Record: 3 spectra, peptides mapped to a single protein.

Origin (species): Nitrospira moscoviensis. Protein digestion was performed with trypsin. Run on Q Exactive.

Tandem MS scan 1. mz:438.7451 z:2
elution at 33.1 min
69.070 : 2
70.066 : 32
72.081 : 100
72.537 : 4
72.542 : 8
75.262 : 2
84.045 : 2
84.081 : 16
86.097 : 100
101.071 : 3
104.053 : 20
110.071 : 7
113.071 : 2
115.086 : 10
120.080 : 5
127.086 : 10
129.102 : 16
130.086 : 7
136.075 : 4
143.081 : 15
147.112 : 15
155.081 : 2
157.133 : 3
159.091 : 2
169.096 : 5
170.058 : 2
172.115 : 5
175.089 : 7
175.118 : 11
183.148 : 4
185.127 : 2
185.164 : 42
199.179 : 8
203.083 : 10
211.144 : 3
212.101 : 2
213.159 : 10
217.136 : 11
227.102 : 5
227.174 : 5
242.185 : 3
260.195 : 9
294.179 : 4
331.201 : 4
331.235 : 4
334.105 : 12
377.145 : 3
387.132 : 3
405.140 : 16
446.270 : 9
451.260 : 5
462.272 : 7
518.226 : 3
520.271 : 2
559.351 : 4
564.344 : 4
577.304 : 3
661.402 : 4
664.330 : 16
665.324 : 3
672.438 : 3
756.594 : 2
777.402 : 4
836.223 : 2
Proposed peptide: VLSDMAIK, probability 99%
Peaks accounted for:
147.112	y1
260.195	y2
331.235	y3
462.272	y4
577.304	y5
664.330	y6
213.159	b2
129.102	y1-H2O
130.086	y1-NH3
242.185	y2-H2O
185.164	a2
157.133	internal-AI-CO
175.089	internal-MA-CO
185.127	internal-AI
203.083	internal-MA
334.105	internal-SDM
405.140	internal-SDMA
72.081	imm. V
84.081	imm. K-NH3
86.097	imm. L/I
104.053	imm. M

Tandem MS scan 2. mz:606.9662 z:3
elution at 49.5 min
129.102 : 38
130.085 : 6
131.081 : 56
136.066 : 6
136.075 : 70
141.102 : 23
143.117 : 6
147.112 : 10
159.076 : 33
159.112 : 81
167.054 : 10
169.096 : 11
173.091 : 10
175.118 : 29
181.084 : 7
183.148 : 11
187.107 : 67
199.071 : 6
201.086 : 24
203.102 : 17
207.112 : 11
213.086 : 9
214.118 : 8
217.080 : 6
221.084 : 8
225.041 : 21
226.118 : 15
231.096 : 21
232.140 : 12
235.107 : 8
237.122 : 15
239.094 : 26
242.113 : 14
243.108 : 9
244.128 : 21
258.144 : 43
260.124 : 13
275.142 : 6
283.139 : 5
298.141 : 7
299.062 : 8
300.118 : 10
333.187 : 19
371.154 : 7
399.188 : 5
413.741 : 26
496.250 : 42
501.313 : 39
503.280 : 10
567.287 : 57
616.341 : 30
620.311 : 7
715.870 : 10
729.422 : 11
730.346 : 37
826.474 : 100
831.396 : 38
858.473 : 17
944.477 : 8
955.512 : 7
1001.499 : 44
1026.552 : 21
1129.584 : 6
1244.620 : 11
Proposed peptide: SATESVDKGLTYAYTGR, probability 99%
Peaks accounted for:
175.118	y1
232.140	y2
333.187	y3
496.250	y4
567.287	y5
730.346	y6
831.396	y7
944.477	y8
1001.499	y9
1129.584	y10
1244.620	y11
715.870	y13++
159.076	b2
260.124	b3
275.142	y5-H2O++
242.113	b3-H2O
371.154	b4-H2O
131.081	a2
136.075	imm. Y
Probably mixed in: SVAEPLDGGLVR (2+, m/z 606.83): b2 187.107, b3 258.144, y5 501.313, y6 616.341, y7 729.422, y8 826.474, y9 955.512, y10 1026.552

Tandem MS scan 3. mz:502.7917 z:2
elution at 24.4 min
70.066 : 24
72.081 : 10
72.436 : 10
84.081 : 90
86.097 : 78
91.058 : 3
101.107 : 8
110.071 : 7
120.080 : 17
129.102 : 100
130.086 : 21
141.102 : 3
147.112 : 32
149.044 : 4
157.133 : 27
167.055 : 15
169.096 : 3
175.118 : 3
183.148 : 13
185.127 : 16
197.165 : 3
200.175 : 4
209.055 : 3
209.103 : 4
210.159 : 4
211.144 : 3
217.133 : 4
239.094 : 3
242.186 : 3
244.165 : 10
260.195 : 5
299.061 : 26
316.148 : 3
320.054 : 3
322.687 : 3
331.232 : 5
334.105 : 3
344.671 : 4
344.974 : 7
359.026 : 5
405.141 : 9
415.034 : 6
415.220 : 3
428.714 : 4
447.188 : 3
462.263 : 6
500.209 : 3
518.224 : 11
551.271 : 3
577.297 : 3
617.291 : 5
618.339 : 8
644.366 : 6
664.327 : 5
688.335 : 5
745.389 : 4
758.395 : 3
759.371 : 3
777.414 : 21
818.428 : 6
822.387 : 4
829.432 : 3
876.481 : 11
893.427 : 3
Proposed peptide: KVLSDMAIK, probability 99%
Peaks accounted for:
147.112	y1
260.195	y2
331.232	y3
577.297	y5
664.327	y6
777.414	y7
876.481	y8
745.389	b7
129.102	y1-H2O
130.086	y1-NH3
242.186	y2-H2O
210.159	b2-H2O
211.144	b2-NH3
101.107	a1
200.175	a2
316.148	internal-LSD
334.105	internal-SDM
405.141	internal-SDMA
447.188	internal-LSDM
72.081	imm. V
84.081	imm. K-NH3
86.097	imm. L/I

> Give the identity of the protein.
Large ribosomal subunit protein bL20 (rplT, A0A0K2G7B9).

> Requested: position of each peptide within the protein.
SATESVDKGLTYAYTGR (34-50), KVLSDMAIK (93-101), VLSDMAIK (94-101).

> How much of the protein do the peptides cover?
26 of 122 residues, which is 21%.